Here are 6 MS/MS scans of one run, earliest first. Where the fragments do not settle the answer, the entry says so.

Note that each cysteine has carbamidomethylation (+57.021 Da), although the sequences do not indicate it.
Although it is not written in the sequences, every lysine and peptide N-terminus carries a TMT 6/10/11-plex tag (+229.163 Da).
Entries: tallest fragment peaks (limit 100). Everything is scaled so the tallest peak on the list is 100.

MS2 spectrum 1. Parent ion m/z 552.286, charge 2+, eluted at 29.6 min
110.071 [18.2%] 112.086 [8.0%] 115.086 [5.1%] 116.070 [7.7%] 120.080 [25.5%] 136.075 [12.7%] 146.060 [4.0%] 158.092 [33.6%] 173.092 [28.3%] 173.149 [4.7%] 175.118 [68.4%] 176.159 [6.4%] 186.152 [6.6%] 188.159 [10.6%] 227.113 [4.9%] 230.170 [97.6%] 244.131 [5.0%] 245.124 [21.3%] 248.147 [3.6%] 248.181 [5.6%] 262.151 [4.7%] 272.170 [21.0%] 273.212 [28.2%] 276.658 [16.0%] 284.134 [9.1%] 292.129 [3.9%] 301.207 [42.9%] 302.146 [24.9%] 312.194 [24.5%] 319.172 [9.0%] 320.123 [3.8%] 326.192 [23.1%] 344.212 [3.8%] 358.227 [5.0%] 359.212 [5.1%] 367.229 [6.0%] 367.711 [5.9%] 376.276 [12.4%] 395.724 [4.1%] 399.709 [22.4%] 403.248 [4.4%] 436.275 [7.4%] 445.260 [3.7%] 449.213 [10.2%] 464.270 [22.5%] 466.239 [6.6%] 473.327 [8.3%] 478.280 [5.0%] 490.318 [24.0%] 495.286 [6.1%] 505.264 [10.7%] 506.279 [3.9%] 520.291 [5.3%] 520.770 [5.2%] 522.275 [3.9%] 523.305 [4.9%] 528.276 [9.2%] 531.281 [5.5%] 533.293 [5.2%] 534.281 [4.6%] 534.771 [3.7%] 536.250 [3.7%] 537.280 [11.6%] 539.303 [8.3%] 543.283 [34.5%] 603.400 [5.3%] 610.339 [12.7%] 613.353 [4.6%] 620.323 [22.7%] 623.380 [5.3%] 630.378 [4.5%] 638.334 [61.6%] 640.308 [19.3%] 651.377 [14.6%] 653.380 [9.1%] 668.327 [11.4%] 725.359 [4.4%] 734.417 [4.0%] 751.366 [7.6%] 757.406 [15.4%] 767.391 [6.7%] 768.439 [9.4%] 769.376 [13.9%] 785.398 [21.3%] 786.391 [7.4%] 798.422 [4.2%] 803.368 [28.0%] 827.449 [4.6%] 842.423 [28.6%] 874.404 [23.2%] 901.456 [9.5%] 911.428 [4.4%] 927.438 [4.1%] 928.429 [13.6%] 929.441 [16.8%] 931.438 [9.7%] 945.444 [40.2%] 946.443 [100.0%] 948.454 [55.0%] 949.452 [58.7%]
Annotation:
- immonium R-17, 112.09
- immonium F, 120.08
- immonium Y, 136.08
- y1-17, 158.09
- y1, 175.12
- cleaved tag, 230.17
- y2-17, 245.12
- y2, 262.15
- a1, 273.21
- internal SFG, 292.13
- b1, 301.21
- y3-17, 302.15
- y3, 319.17
- a2, 436.28
- y4-17, 449.21
- b2, 464.27
- y4, 466.24
- a3, 523.31
- b3-18, 533.29
- y5-17, 536.25
- prec-18^2, 543.28
- a4, 610.34
- b4-18, 620.32
- b4, 638.33
- y6, 640.31
- a5, 757.41
- b5-18, 767.39
- b5, 785.40
- y7, 803.37
- b6, 842.42
Candidates, best first:
- AYSSFGSR (high, 99%)
Mods: only the fixed ones
Elemental formula: C46[13C]4H75N12[15N]O15
Bonds covered: 6 of 7

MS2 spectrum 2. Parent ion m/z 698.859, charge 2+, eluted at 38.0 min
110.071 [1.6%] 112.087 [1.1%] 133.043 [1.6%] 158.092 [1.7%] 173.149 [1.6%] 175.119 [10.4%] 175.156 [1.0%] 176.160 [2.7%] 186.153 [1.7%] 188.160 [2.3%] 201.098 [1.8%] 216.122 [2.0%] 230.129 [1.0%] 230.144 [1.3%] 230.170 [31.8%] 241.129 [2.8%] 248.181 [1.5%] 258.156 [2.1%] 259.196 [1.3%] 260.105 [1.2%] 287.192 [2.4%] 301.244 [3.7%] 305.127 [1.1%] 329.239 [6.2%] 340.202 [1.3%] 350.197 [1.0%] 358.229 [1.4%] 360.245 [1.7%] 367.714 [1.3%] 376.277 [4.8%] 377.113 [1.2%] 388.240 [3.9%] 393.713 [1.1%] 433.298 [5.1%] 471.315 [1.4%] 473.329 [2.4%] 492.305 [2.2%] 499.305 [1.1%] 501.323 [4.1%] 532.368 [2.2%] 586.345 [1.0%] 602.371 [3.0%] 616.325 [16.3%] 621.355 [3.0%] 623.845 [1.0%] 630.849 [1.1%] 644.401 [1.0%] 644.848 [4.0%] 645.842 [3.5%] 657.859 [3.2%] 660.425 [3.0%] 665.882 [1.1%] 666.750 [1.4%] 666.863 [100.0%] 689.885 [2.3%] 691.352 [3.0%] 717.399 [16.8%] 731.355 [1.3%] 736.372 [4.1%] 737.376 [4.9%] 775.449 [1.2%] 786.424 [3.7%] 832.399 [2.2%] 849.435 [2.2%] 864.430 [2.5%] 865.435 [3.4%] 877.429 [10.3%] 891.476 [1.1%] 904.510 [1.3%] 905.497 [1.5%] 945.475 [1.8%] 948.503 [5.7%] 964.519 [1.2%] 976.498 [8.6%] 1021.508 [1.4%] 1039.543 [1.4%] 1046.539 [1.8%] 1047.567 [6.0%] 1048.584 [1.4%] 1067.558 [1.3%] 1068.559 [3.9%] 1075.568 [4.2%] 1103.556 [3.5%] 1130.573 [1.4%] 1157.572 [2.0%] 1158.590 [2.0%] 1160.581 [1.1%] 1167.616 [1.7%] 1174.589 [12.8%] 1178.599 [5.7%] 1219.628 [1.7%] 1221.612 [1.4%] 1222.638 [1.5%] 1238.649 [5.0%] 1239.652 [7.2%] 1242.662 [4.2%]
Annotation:
- immonium R-17, 112.09
- immonium C(cam), 133.04
- y1-17, 158.09
- y1, 175.12
- cleaved tag, 230.17
- y2-64, 258.16
- a1, 259.20
- b1, 287.19
- y2-17, 305.13
- a2, 360.25
- b2, 388.24
- a3, 473.33
- b3, 501.32
- b4, 602.37
- y5-64, 616.33
- prec-64^2, 666.86
- b5, 717.40
- y6-64, 731.36
- y7-64, 832.40
- a6, 849.44
- b6, 877.43
- a7, 948.50
- b7, 976.50
- a8, 1047.57
- b8, 1075.57
Candidates, best first:
- GTLTDCVVM[Oxidation]R (high, 99%)
Mods: oxidation on M9
Elemental formula: C54[13C]4H102N15[15N]O19S2
Bonds covered: 9 of 9

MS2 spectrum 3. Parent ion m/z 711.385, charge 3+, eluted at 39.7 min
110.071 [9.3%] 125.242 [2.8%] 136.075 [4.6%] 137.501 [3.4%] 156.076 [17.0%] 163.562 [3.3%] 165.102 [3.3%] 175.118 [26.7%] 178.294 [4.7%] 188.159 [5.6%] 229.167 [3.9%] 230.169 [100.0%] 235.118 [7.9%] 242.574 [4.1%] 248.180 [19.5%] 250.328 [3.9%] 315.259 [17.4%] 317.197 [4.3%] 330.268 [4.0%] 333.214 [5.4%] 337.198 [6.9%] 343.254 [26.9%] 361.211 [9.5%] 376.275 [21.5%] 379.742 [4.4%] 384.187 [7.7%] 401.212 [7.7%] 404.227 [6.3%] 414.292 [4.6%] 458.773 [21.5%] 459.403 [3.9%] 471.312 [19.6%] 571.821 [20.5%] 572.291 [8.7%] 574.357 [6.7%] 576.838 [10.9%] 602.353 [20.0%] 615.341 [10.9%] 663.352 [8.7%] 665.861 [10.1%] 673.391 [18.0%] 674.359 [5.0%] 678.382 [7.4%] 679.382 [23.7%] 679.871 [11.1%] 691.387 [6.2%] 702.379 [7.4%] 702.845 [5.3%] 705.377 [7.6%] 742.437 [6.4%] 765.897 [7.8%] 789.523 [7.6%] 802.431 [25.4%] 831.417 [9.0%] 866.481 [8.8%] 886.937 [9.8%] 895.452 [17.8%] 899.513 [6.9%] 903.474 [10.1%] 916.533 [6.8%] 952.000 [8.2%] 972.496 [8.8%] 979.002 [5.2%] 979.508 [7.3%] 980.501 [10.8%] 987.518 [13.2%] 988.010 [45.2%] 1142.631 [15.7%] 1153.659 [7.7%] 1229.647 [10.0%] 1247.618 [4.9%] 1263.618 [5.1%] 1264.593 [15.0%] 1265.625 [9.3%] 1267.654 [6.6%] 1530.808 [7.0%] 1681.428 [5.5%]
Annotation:
- y1, 175.12
- cleaved tag, 230.17
- a1, 315.26
- b1, 343.25
- y4^2, 379.74
- y3-17, 384.19
- y3, 401.21
- y6^2, 458.77
- b2, 471.31
- y8^2, 571.82
- a3, 574.36
- b3, 602.35
- y9^2, 615.34
- y10^2, 665.86
- b4, 673.39
- prec-18^3, 705.38
- y12^2, 765.90
- b5, 802.43
- y13^2, 831.42
- b12^2, 866.48
- y14-17^2, 886.94
- y14^2, 895.45
- y6-17, 899.51
- b6, 903.47
- y6, 916.53
- b7-18, 972.50
- b14^2, 979.51
- y8, 1142.63
- y9, 1229.65
- y12, 1530.81
Candidates, best first:
- IQMAETSPEGTKPER (high, 99%)
Mods: only the fixed ones
Elemental formula: C85[13C]8H156N22[15N]2O30S
Bonds covered: 11 of 14

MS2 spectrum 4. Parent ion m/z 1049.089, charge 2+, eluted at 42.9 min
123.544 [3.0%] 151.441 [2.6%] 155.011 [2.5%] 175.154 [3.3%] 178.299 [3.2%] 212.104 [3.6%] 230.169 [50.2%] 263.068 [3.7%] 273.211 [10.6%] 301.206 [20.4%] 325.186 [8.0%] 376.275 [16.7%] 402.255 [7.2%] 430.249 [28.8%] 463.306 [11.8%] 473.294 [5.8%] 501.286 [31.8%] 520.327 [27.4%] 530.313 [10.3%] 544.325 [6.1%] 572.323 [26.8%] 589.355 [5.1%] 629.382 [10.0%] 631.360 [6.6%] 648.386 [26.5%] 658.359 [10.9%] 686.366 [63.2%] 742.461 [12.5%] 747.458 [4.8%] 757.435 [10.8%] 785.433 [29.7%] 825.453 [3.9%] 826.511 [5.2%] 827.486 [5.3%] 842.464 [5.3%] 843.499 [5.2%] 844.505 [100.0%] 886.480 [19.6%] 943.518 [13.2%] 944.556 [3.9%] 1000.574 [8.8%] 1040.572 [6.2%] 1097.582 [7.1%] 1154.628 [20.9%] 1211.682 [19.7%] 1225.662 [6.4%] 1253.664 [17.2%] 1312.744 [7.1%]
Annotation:
- internal GPG, 212.10
- cleaved tag, 230.17
- a1, 273.21
- b1, 301.21
- internal PVQ, 325.19
- y1, 376.28
- a2, 402.26
- b2, 430.25
- y2, 463.31
- a3, 473.29
- b3, 501.29
- y3, 520.33
- a4, 544.33
- b4, 572.32
- y4-17, 631.36
- y4, 648.39
- b5, 686.37
- y5, 747.46
- a6, 757.44
- b6, 785.43
- y16-18^2, 825.45
- y6-17, 827.49
- y6, 844.51
- b7, 886.48
- b10, 1097.58
- y11, 1211.68
- a12, 1225.66
- b12, 1253.66
- y12, 1312.74
Candidates, best first:
- AEAANVTGPGGVPVQGSK (high, 99%)
Mods: only the fixed ones
Elemental formula: C85[13C]8H155N23[15N]2O29
Bonds covered: 14 of 17

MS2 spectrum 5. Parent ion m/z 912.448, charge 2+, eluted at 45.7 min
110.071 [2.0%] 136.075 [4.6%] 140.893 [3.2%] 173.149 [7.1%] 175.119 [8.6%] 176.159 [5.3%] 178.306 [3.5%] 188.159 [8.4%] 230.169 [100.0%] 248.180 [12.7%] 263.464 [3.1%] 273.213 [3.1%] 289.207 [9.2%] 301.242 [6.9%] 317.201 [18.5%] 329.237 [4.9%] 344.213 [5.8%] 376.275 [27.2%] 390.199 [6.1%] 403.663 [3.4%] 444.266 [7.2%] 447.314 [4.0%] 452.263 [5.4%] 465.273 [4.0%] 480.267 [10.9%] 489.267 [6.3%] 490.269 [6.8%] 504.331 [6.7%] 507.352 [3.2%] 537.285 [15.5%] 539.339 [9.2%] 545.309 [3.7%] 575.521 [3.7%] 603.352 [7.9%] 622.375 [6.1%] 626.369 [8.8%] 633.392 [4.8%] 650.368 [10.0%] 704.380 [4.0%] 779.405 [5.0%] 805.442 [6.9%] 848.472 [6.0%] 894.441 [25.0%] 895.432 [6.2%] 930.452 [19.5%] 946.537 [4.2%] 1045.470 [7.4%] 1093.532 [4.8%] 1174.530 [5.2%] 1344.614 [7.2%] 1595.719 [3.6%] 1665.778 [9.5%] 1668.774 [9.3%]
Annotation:
- immonium Y, 136.08
- cleaved tag, 230.17
- a1, 289.21
- b1, 317.20
- y1, 376.28
- a2, 452.26
- b2, 480.27
- b3, 537.29
- y2, 539.34
- a4, 622.38
- y3, 626.37
- b4, 650.37
- b5, 779.41
- b6, 894.44
- y6, 930.45
- y7, 1045.47
- y8, 1174.53
- y10, 1344.61
Candidates, best first:
- SYGLEDGSCSYK (high, 99%)
Mods: only the fixed ones
Elemental formula: C73[13C]8H124N16[15N]2O27S
Bonds covered: 9 of 11

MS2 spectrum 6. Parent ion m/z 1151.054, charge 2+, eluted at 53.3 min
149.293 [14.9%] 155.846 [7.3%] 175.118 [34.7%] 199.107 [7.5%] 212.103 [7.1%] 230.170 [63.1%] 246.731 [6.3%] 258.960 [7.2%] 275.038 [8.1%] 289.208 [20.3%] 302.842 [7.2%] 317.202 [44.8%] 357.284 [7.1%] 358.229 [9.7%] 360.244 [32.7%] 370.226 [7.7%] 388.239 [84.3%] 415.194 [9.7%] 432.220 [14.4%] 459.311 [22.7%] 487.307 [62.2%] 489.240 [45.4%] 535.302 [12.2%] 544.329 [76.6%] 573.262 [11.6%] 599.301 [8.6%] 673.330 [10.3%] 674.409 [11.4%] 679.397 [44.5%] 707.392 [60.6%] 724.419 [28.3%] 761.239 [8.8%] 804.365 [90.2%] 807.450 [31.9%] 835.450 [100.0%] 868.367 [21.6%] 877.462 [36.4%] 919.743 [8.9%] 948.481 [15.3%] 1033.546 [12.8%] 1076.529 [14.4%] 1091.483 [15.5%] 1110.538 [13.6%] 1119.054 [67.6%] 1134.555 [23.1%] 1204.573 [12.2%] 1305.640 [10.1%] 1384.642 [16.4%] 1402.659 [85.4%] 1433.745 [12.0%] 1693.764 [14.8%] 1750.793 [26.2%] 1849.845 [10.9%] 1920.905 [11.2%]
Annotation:
- y1, 175.12
- internal PT, 199.11
- cleaved tag, 230.17
- a1, 289.21
- b1, 317.20
- a2, 360.24
- b2-18, 370.23
- b2, 388.24
- y3-17, 415.19
- y3, 432.22
- a3, 459.31
- b3, 487.31
- b4, 544.33
- internal PTLATD, 599.30
- a5, 679.40
- b5, 707.39
- y7-64, 804.37
- a6, 807.45
- b6, 835.45
- y7, 868.37
- b8, 1033.55
- y10-64, 1091.48
- prec-64^2, 1119.05
- y13-64, 1402.66
- b12, 1433.75
- y16-64, 1750.79
- y18-64, 1920.91
Candidates, best first:
- SAVGYQPTLATDM[Oxidation]GTMQER (low, 55%)
- SAVGYQPTLATDMGTM[Oxidation]QER (low, 45%)
The doubt is over which residue is modified.

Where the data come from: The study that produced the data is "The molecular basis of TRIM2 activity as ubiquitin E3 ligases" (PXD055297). Organisms in this study: Homo sapiens and Mus musculus. Conditions of this sample: method: TMT isobaric labelling, high pH reversed-phase fractionation, nanoLC-MS/MS DDA; fraction: fraction 10. The peptides come from proteins digested with trypsin. Spectra were acquired by HCD fragmentation.